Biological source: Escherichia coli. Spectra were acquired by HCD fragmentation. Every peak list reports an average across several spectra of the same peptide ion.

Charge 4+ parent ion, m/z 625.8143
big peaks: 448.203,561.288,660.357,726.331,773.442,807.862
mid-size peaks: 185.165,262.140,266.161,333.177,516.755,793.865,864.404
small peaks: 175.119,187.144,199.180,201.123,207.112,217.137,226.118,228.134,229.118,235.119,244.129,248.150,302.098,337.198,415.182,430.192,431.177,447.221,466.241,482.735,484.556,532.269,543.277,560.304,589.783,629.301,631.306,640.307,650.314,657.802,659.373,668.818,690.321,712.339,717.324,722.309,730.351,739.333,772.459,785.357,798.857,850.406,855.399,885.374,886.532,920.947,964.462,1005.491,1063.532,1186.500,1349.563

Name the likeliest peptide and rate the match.
HKAEYTPHVDTGDYIIVLN[Deamidated]ADK (confidence 99%)

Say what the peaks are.
b13++ 726.331, b14++ 807.862, y5+ 561.288, y7+ 773.442, y6+ 660.357, y4+ 448.203, b15++ 864.404, y3+ 333.177, b2+ 266.161, y2+ 262.140, b14-H2O++ 798.857, b6+ 730.351, b11-H2O++ 631.306, b13-H2O++ 717.324, b10++ 589.783, b16++ 920.947, b9++ 532.269, internal LN[Deamidated]AD 415.182, b8++ 482.735, b2-H2O+ 248.150, y5-H2O+ 543.277, b15-H2O++ 855.399, internal N[Deamidated]AD 302.098, internal PH 235.119, internal LN[Deamidated]-CO 201.123, b11++ 640.307, y8+ 886.532, b12++ 668.818, b8+ 964.462, b9+ 1063.532, y4-H2O+ 430.192, y4-NH3+ 431.177, b13+++ 484.556, b5+ 629.301, y2-H2O+ 244.129, b4+ 466.241, b6-H2O+ 712.339, internal LN[Deamidated] 229.118, b3+ 337.198